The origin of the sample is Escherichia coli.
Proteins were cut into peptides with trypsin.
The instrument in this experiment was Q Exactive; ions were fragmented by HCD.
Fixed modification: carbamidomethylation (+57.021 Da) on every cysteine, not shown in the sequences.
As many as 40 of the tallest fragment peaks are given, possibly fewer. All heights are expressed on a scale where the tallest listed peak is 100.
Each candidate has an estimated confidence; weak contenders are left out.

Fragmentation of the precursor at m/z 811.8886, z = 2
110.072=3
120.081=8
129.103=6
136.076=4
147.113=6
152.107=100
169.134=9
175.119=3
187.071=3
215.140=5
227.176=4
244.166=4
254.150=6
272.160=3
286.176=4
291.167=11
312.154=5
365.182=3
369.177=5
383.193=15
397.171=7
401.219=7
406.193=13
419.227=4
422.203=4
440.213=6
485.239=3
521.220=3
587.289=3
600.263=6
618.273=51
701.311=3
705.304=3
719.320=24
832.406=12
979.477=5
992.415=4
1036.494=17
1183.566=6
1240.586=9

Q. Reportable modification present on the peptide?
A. The answer is yes: crotonylation on K3.

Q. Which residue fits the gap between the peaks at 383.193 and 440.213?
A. The match is glycine (G): gap 57.020, residue mass 57.021.

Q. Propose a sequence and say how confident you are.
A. ADK[Crotonyl]GFGFITPDDGSK - fairly high

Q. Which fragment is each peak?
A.
* 618.273 = y6
* 719.320 = y7
* 1036.494 = y10
* 383.193 = b3
* 406.193 = y4
* 832.406 = y8
* 291.167 = y3
* 1240.586 = y12
* 120.081 = imm. F
* 401.219 = int(K[Crotonyl]GF)
* 440.213 = b4
* 1183.566 = y11
* 254.150 = int(K[Crotonyl]G)
* 129.103 = y1-H2O
* 147.113 = y1
* 600.263 = y6-H2O
* 979.477 = y9
* 312.154 = int(DK[Crotonyl])
* 369.177 = int(DK[Crotonyl]G)
* 215.140 = int(IT)
* 422.203 = b4-H2O
* 419.227 = int(GFIT)
* 701.311 = y7-H2O
* 187.071 = b2
* 365.182 = b3-H2O
* 521.220 = y5